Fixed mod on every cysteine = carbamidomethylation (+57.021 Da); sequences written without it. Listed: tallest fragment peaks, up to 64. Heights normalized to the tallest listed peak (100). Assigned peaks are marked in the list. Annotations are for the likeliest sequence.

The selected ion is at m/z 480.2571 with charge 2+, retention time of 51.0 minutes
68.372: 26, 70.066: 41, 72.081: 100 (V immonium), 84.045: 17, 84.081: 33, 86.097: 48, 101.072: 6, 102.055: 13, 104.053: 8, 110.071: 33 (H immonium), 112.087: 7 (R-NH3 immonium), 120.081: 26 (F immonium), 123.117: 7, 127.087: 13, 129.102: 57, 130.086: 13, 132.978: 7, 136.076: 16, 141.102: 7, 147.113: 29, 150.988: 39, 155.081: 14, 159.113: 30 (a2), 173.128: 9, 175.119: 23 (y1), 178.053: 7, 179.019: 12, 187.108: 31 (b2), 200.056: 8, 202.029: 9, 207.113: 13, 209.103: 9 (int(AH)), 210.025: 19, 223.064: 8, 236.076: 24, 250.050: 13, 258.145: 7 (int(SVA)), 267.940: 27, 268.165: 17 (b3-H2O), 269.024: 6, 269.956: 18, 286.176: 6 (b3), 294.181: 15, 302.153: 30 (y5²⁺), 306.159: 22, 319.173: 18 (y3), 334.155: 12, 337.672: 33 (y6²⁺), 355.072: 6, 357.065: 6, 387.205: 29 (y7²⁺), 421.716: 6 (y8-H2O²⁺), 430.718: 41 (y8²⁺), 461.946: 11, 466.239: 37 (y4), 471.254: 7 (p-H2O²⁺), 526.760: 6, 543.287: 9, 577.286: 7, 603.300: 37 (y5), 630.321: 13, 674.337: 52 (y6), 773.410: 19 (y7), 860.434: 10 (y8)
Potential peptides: {"VSVAHFGSR": "confident, 99%"}
Modifications: none; Formula: C42H66N14O12; Theoretical neutral mass: 958.4985 Da; Mass error: +1.2 ppm; Protein: LLGL scribble cell polarity complex component 2 (LLGL2, Q6P1M3); Protein positions: 846-854; Order not shown by the fragments: G7-S8

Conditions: The study's record names Homo sapiens and Mus musculus. The sample was digested using trypsin. These spectra were measured on Q Exactive.